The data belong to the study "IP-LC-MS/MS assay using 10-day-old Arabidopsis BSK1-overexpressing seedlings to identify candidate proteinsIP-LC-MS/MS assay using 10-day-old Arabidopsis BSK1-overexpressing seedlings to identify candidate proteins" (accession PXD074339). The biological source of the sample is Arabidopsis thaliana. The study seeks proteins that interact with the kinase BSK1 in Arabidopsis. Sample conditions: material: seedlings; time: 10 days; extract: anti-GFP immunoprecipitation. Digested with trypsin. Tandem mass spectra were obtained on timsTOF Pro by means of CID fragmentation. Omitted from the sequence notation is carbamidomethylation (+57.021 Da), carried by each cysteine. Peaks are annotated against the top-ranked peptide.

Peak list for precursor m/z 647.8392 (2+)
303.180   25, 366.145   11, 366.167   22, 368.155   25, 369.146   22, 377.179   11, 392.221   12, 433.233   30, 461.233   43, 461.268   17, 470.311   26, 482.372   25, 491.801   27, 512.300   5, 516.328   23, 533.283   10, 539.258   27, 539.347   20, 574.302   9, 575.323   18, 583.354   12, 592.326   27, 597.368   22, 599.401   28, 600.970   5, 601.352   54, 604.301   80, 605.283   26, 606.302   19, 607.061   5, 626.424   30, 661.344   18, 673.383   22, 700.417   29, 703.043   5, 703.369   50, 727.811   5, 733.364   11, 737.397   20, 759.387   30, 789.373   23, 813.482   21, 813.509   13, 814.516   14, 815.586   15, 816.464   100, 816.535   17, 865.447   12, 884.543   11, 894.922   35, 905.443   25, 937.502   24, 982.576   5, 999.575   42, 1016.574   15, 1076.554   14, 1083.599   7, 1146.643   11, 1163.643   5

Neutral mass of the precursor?
Applying (m/z − 1.00728) × 2 yields 1293.664 Da.

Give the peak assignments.
392.221 y4, 461.233 b4-H2O, 592.326 b5, 604.301 y6, 673.383 b6-H2O, 703.369 y7, 816.464 y8, 1016.574 y10, 1163.643 y11

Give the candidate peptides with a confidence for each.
{"MFSILVPDSSAK": 0.99}

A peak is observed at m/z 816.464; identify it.
The ion observed at m/z 816.464 is y8. It represents the last 8 residues (LVPDSSAK), charge 1+.

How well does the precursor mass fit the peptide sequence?
Compared with the calculated m/z (647.8392), the error amounts to 0.0 ppm.

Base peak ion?
Ion: y8. m/z: 816.464. Corresponds to the last 8 residues (LVPDSSAK), charge 1+.